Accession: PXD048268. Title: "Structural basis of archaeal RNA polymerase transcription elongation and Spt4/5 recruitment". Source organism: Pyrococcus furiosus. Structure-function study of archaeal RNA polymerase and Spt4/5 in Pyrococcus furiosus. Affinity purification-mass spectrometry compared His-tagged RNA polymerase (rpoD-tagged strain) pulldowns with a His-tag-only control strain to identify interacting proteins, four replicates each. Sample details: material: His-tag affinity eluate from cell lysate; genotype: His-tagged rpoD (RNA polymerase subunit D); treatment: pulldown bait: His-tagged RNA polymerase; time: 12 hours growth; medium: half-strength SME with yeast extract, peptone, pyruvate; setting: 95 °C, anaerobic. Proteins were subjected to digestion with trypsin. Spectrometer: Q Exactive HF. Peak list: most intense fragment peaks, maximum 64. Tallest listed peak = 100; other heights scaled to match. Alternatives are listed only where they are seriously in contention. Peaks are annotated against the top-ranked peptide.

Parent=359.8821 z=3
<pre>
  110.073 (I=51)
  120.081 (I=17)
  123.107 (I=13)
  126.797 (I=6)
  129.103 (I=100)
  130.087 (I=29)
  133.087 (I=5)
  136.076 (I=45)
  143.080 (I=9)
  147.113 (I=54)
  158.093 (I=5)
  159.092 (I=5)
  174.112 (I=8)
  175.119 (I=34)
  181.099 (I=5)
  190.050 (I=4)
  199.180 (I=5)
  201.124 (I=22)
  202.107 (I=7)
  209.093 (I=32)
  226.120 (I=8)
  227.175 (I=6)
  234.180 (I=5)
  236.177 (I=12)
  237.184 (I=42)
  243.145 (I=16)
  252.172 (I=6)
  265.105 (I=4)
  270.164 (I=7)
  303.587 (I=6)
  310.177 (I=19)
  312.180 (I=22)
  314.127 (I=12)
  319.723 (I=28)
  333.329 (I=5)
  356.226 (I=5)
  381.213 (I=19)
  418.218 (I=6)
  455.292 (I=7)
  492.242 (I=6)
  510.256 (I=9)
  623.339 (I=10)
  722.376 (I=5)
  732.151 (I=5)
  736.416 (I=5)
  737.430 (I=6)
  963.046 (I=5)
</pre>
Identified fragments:
147.113  y(1)
310.177  y(2)
381.213  y(3)
510.256  y(4)
623.339  y(5)
312.180  y(5)++
736.416  y(6)
455.292  b(4)
129.103  y(1)-H2O
130.087  y(1)-NH3
492.242  y(4)-H2O
356.226  internal NKL
136.076  immonium Y
Plausible peptides:
1. VNKLIEAYK, high
Mods: none; Intensity explained: 44%; Observed mass: 1076.624 Da